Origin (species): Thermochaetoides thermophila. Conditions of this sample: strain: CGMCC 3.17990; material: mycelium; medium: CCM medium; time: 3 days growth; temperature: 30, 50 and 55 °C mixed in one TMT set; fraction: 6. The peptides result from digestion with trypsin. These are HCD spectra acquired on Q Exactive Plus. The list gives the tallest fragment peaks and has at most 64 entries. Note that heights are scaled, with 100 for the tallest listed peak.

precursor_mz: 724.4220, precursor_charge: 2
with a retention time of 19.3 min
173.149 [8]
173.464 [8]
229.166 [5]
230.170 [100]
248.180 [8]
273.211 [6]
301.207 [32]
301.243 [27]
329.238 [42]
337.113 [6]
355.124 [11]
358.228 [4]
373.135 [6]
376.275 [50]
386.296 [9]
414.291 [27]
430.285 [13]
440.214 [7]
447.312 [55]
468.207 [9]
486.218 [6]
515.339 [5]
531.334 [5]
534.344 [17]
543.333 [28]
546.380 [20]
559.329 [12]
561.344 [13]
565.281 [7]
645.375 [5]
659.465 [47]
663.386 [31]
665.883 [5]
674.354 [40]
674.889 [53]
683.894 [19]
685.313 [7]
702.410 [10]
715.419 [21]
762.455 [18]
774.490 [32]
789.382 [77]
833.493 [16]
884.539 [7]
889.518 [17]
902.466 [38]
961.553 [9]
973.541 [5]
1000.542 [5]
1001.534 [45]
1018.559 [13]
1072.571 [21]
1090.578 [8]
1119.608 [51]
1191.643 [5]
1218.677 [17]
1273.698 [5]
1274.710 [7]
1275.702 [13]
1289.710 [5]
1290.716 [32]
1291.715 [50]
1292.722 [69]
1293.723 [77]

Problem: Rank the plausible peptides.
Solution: (tmt)-VTEDDLVAK(tmt) [0.99]

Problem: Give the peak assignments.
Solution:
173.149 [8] [?]
173.464 [8] [?]
229.166 [5] [?]
230.170 [100] [whole tag]
248.180 [8] [?]
273.211 [6] [?]
301.207 [32] [?]
301.243 [27] [a1]
329.238 [42] [b1]
337.113 [6] [?]
355.124 [11] [?]
358.228 [4] [?]
373.135 [6] [?]
376.275 [50] [y1]
386.296 [9] [?]
414.291 [27] [?]
430.285 [13] [b2]
440.214 [7] [?]
447.312 [55] [y2]
468.207 [9] [?]
486.218 [6] [?]
515.339 [5] [?]
531.334 [5] [a3]
534.344 [17] [?]
543.333 [28] [?]
546.380 [20] [y3]
559.329 [12] [b3]
561.344 [13] [?]
565.281 [7] [?]
645.375 [5] [?]
659.465 [47] [y4]
663.386 [31] [?]
665.883 [5] [?]
674.354 [40] [b4]
674.889 [53] [?]
683.894 [19] [?]
685.313 [7] [?]
702.410 [10] [?]
715.419 [21] [precursor-H2O^2]
762.455 [18] [?]
774.490 [32] [y5]
789.382 [77] [b5]
833.493 [16] [?]
884.539 [7] [?]
889.518 [17] [y6]
902.466 [38] [b6]
961.553 [9] [?]
973.541 [5] [a7]
1000.542 [5] [y7-H2O]
1001.534 [45] [b7]
1018.559 [13] [y7]
1072.571 [21] [b8]
1090.578 [8] [?]
1119.608 [51] [y8]
1191.643 [5] [?]
1218.677 [17] [?]
1273.698 [5] [?]
1274.710 [7] [?]
1275.702 [13] [?]
1289.710 [5] [?]
1290.716 [32] [?]
1291.715 [50] [?]
1292.722 [69] [?]
1293.723 [77] [?]